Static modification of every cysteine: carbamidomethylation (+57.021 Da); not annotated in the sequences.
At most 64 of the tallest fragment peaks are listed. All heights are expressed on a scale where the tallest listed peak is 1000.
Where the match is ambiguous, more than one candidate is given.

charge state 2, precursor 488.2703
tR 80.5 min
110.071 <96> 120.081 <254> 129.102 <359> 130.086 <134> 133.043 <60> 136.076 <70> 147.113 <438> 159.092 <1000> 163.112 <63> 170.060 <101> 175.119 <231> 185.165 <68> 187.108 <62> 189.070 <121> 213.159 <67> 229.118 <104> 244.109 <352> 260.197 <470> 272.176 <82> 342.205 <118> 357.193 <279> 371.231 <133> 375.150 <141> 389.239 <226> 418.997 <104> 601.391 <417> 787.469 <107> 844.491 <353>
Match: MGWIVELK (0.99)
Elemental formula: C46H74N10O11S; Calculated monoisotopic mass: 974.5259 Da; Share of listed intensity explained: 81%; Bonds covered: 6 of 7; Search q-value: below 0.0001; From protein: Branched-chain-amino-acid aminotransferase (LOC101245812, A0A3Q7FD04); Protein positions: 410-417; Taxon: Solanum lycopersicum; Order taken from the database: I4-V5
Peak assignments:
y1: 147.113
y2: 260.197
y3: 389.239
y5: 601.391
y6: 787.469
y7: 844.491
b2: 189.070
b3: 375.150
y1-18: 129.102
y1-17: 130.086
y3-18: 371.231
int(IV-28): 185.165
int(IV): 213.159
int(VE): 229.118
int(GW): 244.109
int(IVE): 342.205
int(GWI): 357.193
imm W: 159.092

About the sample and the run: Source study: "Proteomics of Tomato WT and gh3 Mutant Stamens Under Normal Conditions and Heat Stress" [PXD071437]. The analysed material came from Solanum lycopersicum. The sample: strain: Micro-Tom; material: stamens from 10 mm floral buds. The peptides come from proteins digested with trypsin. The peptides were measured on Q Exactive.